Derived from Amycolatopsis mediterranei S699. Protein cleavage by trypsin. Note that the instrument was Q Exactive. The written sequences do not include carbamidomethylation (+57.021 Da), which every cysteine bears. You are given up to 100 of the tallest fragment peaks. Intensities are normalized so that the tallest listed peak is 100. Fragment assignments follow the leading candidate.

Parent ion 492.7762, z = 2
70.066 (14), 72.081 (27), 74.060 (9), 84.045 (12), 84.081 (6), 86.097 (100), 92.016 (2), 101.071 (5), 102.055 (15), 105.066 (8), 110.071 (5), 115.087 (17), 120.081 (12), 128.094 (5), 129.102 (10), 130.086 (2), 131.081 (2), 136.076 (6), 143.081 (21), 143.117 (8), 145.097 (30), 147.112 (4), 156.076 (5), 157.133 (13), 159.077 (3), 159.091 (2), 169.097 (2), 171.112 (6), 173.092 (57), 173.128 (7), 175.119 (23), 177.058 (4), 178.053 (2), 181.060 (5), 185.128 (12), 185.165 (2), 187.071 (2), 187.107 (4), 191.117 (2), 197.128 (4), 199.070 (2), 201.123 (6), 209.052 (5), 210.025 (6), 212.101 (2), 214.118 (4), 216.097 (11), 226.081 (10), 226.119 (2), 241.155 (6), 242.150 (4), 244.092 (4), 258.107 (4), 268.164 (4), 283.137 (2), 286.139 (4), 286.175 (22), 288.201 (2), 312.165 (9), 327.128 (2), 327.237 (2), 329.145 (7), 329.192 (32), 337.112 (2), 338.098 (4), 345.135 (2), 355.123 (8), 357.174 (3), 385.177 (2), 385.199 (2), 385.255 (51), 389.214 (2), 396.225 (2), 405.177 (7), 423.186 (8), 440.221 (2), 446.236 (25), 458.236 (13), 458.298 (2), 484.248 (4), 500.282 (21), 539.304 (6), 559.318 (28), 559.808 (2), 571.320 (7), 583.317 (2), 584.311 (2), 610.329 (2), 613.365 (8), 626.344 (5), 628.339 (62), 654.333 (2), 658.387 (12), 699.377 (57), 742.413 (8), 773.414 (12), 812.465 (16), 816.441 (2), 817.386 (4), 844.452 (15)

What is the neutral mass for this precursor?
In daltons, 983.538, from (m/z − 1.00728) × 2.

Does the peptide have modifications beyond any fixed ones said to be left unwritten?
The answer is no.

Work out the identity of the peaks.
ion	m/z
L/I immonium	86.097
y6	628.339
y7	699.377
b2	173.092
y3	329.192
a2	145.097
y1	175.119
b3	286.175
y8	812.465
E immonium	102.055
P immonium	70.066
y4	458.236
internal AL-CO	157.133
E-H2O immonium	84.045
internal AL	185.128
a1	74.060
y3-NH3	312.165
internal GI-CO	143.117
y5	571.320
internal GI	171.112
b3-H2O	268.164
internal LAG	242.150
y4-H2O	440.221
y6-H2O	610.329
b5-H2O	396.225

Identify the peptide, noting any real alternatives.
TALAGIEPGR
ID confidence: 99%
Probable co-eluting peptide: AAADVLGVDR/2 at m/z 493.77, with b2 143.081, b3 214.118, b4 329.145, y3 389.214, y4 446.236, y5 559.318, y6 658.387, y7 773.414, y8 844.452